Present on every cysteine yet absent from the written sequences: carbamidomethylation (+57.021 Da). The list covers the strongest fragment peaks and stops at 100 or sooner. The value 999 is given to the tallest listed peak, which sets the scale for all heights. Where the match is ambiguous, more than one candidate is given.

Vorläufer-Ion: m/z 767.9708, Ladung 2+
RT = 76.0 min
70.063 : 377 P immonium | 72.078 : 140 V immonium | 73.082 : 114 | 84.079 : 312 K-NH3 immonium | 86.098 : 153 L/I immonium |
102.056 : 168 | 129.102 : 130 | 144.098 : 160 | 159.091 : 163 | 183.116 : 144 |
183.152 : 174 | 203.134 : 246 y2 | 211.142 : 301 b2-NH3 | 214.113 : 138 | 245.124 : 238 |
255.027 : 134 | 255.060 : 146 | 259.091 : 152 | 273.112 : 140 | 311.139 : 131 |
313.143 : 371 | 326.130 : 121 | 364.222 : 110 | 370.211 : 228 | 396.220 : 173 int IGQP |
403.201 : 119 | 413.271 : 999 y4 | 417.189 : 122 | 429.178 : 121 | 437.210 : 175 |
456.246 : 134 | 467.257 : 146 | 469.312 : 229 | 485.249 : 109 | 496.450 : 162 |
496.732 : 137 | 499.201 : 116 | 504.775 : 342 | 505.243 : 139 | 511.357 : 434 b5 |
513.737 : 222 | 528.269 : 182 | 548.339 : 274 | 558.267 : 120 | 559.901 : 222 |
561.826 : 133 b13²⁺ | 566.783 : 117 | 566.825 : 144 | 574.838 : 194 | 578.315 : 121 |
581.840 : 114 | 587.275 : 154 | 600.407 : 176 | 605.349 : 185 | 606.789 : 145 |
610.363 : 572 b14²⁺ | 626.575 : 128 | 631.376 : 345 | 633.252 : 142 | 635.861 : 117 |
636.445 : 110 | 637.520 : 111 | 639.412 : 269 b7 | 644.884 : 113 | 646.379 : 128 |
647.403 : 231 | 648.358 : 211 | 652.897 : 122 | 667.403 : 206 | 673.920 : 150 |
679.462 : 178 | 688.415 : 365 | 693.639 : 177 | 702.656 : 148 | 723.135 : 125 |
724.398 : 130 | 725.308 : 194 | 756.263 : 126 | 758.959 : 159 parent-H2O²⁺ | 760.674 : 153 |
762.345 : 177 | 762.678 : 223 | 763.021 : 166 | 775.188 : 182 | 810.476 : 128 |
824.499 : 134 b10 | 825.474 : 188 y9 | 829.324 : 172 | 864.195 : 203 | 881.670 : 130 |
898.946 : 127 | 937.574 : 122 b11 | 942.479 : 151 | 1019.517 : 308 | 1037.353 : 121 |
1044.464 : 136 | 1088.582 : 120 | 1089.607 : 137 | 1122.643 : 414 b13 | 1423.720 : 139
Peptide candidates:
  KVAVLGAAGGIGQPLAL | more likely than not
Neutral mass: 1533.927 Da

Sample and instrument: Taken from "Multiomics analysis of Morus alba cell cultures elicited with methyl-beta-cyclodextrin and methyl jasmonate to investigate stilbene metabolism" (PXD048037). Species of origin: Morus alba. Sample details: material: suspension culture cells; extract: total protein, phenol extraction, tryptic digest. Digestion was done with trypsin. Acquisition details: instrument 6550 iFunnel Q-TOF LC/MS, fragmentation CID.